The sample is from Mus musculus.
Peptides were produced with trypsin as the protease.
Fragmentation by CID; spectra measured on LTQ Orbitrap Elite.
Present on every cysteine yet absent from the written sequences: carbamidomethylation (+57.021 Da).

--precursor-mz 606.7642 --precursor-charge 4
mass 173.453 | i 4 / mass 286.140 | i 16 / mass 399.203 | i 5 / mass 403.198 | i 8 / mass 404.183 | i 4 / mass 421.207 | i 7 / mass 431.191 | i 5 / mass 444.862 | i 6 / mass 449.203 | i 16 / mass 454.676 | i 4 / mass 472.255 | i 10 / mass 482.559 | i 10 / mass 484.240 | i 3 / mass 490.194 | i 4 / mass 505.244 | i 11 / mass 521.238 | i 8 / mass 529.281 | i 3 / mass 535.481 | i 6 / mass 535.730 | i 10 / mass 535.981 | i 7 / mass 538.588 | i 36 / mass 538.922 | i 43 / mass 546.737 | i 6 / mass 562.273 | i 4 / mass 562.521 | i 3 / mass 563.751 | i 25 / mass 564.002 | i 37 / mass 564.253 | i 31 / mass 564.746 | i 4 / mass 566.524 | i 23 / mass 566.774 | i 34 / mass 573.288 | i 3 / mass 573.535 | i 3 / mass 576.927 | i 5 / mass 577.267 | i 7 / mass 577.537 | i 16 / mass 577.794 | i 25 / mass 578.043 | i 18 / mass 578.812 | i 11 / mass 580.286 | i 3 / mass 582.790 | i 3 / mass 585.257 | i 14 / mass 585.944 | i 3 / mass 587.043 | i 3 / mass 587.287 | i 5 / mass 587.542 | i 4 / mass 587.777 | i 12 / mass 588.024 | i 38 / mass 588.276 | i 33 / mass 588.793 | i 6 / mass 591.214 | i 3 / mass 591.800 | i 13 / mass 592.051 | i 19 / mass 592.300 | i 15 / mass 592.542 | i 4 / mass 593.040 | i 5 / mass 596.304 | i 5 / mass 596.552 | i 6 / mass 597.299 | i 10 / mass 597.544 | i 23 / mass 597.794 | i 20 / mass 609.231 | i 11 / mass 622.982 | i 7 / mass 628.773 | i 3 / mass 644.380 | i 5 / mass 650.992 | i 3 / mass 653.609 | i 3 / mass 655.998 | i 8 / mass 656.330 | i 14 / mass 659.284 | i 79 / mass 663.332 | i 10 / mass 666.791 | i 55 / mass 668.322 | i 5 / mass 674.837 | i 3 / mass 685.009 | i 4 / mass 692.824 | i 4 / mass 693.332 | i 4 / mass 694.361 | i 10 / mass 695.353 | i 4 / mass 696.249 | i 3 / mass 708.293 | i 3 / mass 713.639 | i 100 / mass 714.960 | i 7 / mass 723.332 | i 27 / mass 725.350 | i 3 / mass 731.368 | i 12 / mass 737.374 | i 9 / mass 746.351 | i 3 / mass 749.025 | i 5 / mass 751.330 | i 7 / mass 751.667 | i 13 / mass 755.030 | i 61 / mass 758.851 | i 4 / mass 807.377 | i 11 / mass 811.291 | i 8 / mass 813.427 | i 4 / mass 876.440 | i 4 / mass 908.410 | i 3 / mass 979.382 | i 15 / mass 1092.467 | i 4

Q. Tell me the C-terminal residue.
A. R = arginine.

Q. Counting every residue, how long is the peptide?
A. The peptide has 20 residues.

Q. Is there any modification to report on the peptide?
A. Nope.

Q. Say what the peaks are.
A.
mz,ion
286.140,b3
399.203,y6^2
421.207,a4
431.191,b4-H2O
444.862,y10^3
449.203,b4
482.559,y11^3
505.244,y8^2
535.481,y17^4
535.730,y17^4 iso1
535.981,y17^4 iso2
538.588,y13^3
538.922,y13^3 iso1
563.751,y18^4
564.002,y18^4 iso1
564.253,y18^4 iso2
576.927,y14^3
577.267,y14^3 iso1
585.257,y9^2
609.231,b5
659.284,y16^3
666.791,y10^2
713.639,y17^3
723.332,y11^2
751.330,y18^3
751.667,y18^3 iso1
758.851,y12^2
807.377,y13^2
811.291,b7
908.410,y15^2
979.382,b9
1092.467,b10

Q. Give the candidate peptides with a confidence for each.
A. GDIYCSDPALYCPDEREHAR (99%)